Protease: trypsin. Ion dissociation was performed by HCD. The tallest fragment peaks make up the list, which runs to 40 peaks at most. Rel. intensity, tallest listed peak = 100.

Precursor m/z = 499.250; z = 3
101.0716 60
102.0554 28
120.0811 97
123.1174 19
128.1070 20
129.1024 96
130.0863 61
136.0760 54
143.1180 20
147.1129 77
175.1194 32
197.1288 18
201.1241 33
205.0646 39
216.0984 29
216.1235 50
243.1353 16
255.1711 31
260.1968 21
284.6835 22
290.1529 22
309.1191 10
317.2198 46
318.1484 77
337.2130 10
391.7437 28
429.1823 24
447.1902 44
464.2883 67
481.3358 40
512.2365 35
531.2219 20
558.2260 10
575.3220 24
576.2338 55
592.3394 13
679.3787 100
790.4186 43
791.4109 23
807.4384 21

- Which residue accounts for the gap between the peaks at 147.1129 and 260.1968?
  That is a gap of 113.0839, so it matches leucine or isoleucine (L/I) (residue mass 113.0841).

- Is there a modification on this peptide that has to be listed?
  Yes. What should be reported: oxidation on M1.

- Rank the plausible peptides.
  M(ox)GLEELQSQFGLK
How sure: 90%

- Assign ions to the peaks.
  y1 +K 147.1129 | y2 +L 260.1968 | y3 +G 317.2198 | y4 +F 464.2883 | y5 +Q 592.3394 | y6 +S 679.3787 | y7 +Q 807.4384 | b2 +M(ox)G 205.0646 | b3 +L 318.1484 | b4 +E 447.1902 | b5 +E 576.2338 | y1-H2O 129.1024 | y1-NH3 130.0863 | y5-NH3 575.3220 | b4-H2O 429.1823 | b5-CH4SO 512.2365 | b5-H2O 558.2260 | a3 290.1529 | internal QS 216.0984 | internal LE 243.1353 | imm. Q 101.0716 | imm. E 102.0554 | imm. F 120.0811

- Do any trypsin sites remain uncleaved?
  Missed sites: 0.

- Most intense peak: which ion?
  The annotation at m/z 679.3787 is y6, which stands for the last 6 residues (SQFGLK), charge 1+.

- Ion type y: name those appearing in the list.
  y1, y2, y3, y4, y5, y6 and y7.